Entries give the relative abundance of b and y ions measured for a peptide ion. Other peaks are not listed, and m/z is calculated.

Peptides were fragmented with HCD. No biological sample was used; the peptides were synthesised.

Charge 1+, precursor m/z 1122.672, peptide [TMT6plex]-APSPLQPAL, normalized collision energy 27
300.192 2% [y3]
301.207 11% [b1]
398.260 1% [b2]
428.250 2% [y4]
485.292 18% [b3]
638.387 13% [y6]
695.429 22% [b5]
725.419 1% [y7]
822.472 40% [y8]
823.488 100% [b6]
920.540 2% [b7]
991.577 12% [b8]

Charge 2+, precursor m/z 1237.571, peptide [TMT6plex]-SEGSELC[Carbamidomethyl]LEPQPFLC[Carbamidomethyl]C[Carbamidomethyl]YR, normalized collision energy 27
175.119 16% [y1]
317.202 14% [b1]
338.182 5% [y2]
446.245 35% [b2]
498.213 9% [y3]
503.266 9% [b3]
590.298 8% [b4]
658.244 14% [y4]
719.341 39% [b5]
771.328 9% [y5]
832.425 35% [b6]
918.396 4% [y6]
992.456 23% [b7]
1015.449 35% [y7]
1105.540 30% [b8]
1234.582 100% [b9]
1240.560 88% [y9]
1369.603 12% [y10]
1459.694 12% [b11]
1482.687 6% [y11]
1642.717 6% [y12]

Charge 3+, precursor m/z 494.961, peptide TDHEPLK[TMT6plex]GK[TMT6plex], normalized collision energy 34
354.141 17% [b3]
376.276 8% [y1]
395.781 6% [y3++]
433.297 6% [y2]
452.323 5% [y4++]
483.183 6% [b4]
500.850 100% [y5++]
565.371 18% [y6++]
633.900 2% [y7++]

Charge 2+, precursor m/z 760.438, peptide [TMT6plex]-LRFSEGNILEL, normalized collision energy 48
132.102 28% [y1]
261.145 2% [y2]
343.254 28% [b1]
431.753 23% [b5++]
460.264 32% [b6++]
499.355 16% [b2]
517.285 100% [b7++]
573.827 5% [b8++]
646.424 3% [b3]
733.456 2% [b4]
862.498 12% [b5]
919.520 16% [b6]
1033.563 70% [b7]
1146.647 2% [b8]

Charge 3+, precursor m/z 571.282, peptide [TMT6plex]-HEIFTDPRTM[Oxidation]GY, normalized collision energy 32
182.081 5% [y1]
184.118 2% [b1++]
239.103 3% [y2]
248.639 11% [b2++]
305.182 13% [b3++]
367.229 19% [b1]
370.673 4% [y6++]
378.716 4% [b4++]
429.240 1% [b5++]
486.753 4% [b6++]
496.272 74% [b2]
609.356 56% [b3]
643.287 2% [y5]
740.340 100% [y6]
756.424 9% [b4]
765.882 2% [b11++]
855.367 5% [y7]
857.472 1% [b5]
956.414 9% [y8]
972.499 16% [b6]
1103.483 7% [y9]

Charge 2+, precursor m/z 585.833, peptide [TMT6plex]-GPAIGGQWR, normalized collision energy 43
175.119 89% [y1]
287.192 62% [b1]
302.154 1% [y5++]
361.198 16% [y2]
384.244 16% [b2]
455.282 100% [b3]
489.257 4% [y3]
546.278 8% [y4]
568.366 46% [b4]
603.300 26% [y5]
625.387 30% [b5]
682.409 33% [b6]
716.384 12% [y6]
787.421 9% [y7]
810.467 25% [b7]
884.474 17% [y8]

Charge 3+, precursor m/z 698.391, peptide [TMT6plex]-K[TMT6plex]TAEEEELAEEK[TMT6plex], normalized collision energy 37
294.218 5% [b1++]
344.742 8% [b2++]
376.276 34% [y1]
380.260 10% [b3++]
444.781 26% [b4++]
505.318 36% [y2]
509.303 31% [b5++]
573.824 51% [b6++]
587.428 6% [b1]
634.361 37% [y3]
638.345 100% [b7++]
694.887 32% [b8++]
705.398 53% [y4]
730.406 16% [b9++]
759.513 2% [b3]
794.927 6% [b10++]
818.482 17% [y5]
859.448 3% [b11++]
888.555 4% [b4]
947.525 7% [y6]
1017.598 4% [b5]
1076.567 4% [y7]
1146.641 4% [b6]
1205.610 3% [y8]
1275.683 7% [b7]
1334.652 1% [y9]
1388.767 2% [b8]
1459.804 1% [b9]
1506.737 1% [y11]

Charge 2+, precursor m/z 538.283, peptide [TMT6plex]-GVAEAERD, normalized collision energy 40
134.045 13% [y1]
287.192 22% [b1]
290.146 43% [y2]
386.260 39% [b2]
457.297 45% [b3]
471.764 45% [b7++]
490.226 44% [y4]
586.340 100% [b4]
657.377 70% [b5]
690.305 23% [y6]
786.419 64% [b6]

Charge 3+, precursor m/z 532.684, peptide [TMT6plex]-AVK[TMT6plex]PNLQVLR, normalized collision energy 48
175.119 86% [y1]
288.203 8% [y2]
301.207 47% [b1]
379.270 45% [b3++]
387.271 11% [y3]
400.276 29% [b2]
484.818 100% [b5++]
515.330 7% [y4]
541.360 26% [b6++]
605.390 15% [b7++]
628.414 7% [y5]
648.422 5% [y9++]
757.534 7% [b3]
839.510 53% [y7]
1209.772 6% [b7]

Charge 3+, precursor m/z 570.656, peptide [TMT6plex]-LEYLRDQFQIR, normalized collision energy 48
175.119 67% [y1]
288.203 11% [y2]
343.254 47% [b1]
416.262 7% [y3]
452.776 5% [b5++]
472.297 100% [b2]
481.762 1% [y7++]
510.290 29% [b6++]
563.330 12% [y4]
574.319 8% [b7++]
619.836 2% [y9++]
635.360 36% [b3]
691.389 23% [y5]
748.444 10% [b4]
806.416 13% [y6]
962.517 3% [y7]
1019.572 3% [b6]

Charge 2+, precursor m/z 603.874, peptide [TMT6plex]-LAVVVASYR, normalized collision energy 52
175.119 73% [y1]
338.182 11% [y2]
343.254 63% [b1]
414.291 100% [b2]
425.214 6% [y3]
496.251 6% [y4]
513.360 96% [b3]
595.320 5% [y5]
612.428 54% [b4]
694.388 3% [y6]
711.497 11% [b5]
782.534 1% [b6]
793.457 2% [y7]
864.494 4% [y8]

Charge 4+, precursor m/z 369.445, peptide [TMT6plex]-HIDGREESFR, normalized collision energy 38
175.119 43% [y1]
184.118 31% [b1++]
298.174 7% [b3++]
322.187 13% [y2]
326.684 2% [b4++]
356.187 1% [b7+++]
367.229 94% [b1]
409.219 29% [y3]
412.206 3% [y6++]
440.717 100% [y7++]
480.313 2% [b2]
498.231 67% [y8++]
533.778 2% [b7++]
538.262 14% [y4]
554.773 11% [y9++]
577.294 1% [b8++]
595.340 2% [b3]
652.362 1% [b4]
667.305 17% [y5]

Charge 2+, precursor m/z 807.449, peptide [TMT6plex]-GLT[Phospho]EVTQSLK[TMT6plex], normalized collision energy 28
287.192 13% [b1]
376.276 100% [y1]
400.276 35% [b2]
489.360 25% [y2]
576.392 27% [y3]
581.290 20% [b3]
704.450 30% [y4]
710.332 13% [b4]
805.498 62% [y5]
809.401 23% [b5]
904.567 32% [y6]
1033.609 73% [y7]

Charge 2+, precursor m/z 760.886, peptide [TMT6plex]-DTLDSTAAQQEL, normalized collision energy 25
132.102 11% [y1]
261.145 10% [y2]
345.197 2% [b1]
389.203 28% [y3]
446.245 2% [b2]
517.262 11% [y4]
559.329 8% [b3]
588.299 5% [y5]
659.336 2% [y6]
674.356 24% [b4]
862.436 31% [b6]
933.473 86% [b7]
1004.510 100% [b8]
1132.568 73% [b9]
1260.627 21% [b10]